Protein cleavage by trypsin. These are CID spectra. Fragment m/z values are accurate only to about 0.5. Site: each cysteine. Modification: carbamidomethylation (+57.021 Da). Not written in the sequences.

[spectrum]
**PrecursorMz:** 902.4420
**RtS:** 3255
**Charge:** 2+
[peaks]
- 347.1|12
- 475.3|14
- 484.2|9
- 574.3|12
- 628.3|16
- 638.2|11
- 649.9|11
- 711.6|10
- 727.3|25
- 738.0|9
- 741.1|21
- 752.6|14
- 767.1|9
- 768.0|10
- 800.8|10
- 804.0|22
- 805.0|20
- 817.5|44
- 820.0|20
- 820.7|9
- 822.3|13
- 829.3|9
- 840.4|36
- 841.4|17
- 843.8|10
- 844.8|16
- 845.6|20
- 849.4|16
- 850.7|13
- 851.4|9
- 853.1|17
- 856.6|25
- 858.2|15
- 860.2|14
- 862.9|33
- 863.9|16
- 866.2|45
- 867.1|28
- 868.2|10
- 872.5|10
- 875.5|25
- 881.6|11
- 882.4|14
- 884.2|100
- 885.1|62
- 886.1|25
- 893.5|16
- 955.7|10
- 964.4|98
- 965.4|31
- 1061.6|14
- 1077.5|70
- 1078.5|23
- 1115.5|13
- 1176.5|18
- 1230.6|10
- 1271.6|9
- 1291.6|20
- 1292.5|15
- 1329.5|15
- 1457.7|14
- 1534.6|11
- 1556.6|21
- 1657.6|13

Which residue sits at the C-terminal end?
Lysine [K].

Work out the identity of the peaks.
mz,ion
347.1,y3
475.3,y4
574.3,y5
628.3,b7
727.3,b8
768.0,y14^2
817.5,y15^2
822.3,b9-H2O
840.4,b9
841.4,b9 isotope
849.4,y7
893.5,p-H2O^2
964.4,y8
965.4,y8 isotope
1077.5,y9
1078.5,y9 isotope
1115.5,b11
1176.5,y10
1230.6,b12
1291.6,y11
1292.5,y11 isotope
1329.5,b13
1457.7,b14
1534.6,y14
1556.6,b15

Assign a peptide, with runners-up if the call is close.
AVVDGADVIDCDVQVTK (99%)

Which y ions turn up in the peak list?
y3, y4, y5, y7, y8, y9, y10, y11, y14 and y15.